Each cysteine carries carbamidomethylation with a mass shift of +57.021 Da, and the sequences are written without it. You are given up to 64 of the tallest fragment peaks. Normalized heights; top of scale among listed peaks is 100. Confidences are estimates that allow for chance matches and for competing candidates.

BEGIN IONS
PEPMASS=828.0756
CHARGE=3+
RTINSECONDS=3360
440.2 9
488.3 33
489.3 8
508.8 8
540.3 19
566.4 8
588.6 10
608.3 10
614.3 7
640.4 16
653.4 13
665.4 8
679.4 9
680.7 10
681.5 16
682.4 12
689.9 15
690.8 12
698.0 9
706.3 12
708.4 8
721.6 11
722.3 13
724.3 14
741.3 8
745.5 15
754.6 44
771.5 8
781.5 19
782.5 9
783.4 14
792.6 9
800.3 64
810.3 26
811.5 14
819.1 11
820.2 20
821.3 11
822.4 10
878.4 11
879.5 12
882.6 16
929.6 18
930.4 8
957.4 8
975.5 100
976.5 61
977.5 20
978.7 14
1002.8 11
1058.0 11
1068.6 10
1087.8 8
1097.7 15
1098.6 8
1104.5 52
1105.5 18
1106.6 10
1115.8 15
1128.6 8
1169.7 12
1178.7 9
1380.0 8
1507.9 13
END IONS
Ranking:
- MHALIDAQGLQTVEPGDGDM[Oxidation]VLR	0.99
Protein: Amine oxidase (H641_05123, U1FBD3)
Protein's organism: Cutibacterium granulosum
Order not fixed by the main ion series: M1-I5, D6-Q11, G16-D17, G18-R23
Assignments:
  488.3 y9^2+
  566.4 b5
  640.4 b12^2+
  689.9 b13^2+
  706.3 y6
  745.5 b14-H2O^2+
  754.6 b14^2+
  878.4 y8
  957.4 y9-H2O
  975.5 y9
  976.5 y9 M+1
  1104.5 y10
  1105.5 y10 M+1
  1178.7 b11
  1507.9 b14

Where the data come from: The specimen is from Cutibacterium granulosum DSM 20700. Enzyme used for proteolysis: trypsin. The fragmentation method was CID, and the measurements were made on Orbitrap Fusion Lumos. Expect fragment mass errors of up to 0.5 m/z.